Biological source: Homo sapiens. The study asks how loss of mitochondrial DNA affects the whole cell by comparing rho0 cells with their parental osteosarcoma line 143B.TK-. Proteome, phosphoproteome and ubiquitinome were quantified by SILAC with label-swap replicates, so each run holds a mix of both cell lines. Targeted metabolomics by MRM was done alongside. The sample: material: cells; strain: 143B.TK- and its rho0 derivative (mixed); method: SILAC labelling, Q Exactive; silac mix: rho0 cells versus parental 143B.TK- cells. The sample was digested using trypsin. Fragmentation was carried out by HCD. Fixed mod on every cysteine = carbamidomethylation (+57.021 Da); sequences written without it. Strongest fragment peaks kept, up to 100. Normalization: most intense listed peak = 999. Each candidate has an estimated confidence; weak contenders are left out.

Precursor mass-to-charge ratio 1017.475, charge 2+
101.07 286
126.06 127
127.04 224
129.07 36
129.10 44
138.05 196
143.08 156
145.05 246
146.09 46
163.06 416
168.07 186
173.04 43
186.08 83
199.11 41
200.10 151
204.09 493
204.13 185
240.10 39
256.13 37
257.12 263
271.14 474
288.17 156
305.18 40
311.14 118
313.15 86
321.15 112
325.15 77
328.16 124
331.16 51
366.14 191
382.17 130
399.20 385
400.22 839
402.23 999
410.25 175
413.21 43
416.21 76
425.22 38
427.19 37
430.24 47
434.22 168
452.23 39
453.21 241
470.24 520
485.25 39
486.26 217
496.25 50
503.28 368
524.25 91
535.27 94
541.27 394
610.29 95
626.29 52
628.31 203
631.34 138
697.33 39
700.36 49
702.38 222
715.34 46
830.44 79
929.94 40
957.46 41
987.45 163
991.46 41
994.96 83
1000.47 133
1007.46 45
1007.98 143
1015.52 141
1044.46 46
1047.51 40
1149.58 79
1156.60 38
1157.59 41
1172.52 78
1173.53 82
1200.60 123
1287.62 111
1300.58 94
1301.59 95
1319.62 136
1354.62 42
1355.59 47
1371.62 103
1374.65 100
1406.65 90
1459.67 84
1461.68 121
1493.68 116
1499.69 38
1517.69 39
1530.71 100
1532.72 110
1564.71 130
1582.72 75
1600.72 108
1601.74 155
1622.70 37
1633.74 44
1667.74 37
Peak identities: {"imm Q": 101.07, "y_1-18": 129.10, "b_2": 143.08, "y_2": 204.13, "b_3": 271.14, "y_3": 305.18, "internal-AQQ": 328.16, "b_4-17": 382.17, "b_4": 399.20, "y_4-18": 416.21, "y_4": 434.22, "b_5-18": 452.23, "b_5-17": 453.21, "b_5": 470.24, "y_5": 535.27, "b_6": 541.27, "b_7-18": 610.29, "b_7": 628.31, "b_8-18": 697.33, "b_8": 715.34, "b_11": 987.45, "b_12": 1044.46, "y_10": 1047.51, "b_13": 1172.52, "b_13 isotope": 1173.53, "b_14": 1300.58, "y_13-18": 1301.59, "y_13": 1319.62, "b_15": 1371.62, "y_14": 1406.65, "y_15": 1493.68, "b_16": 1499.69, "y_16": 1564.71, "b_17-18": 1582.72, "b_17": 1600.72}
Candidate sequences:
- AAQQAASSSGQGQQAQTQ[Deamidated]TGK - almost certain, 99%
Modified residues: deamidation on Q18 | Elemental formula: C79H132N28O35 | Matched intensity: 37% | Organism: Homo sapiens | Measured neutral mass: 2032.935 Da | Residues the ladder does not order: S9-Q11, G20-K21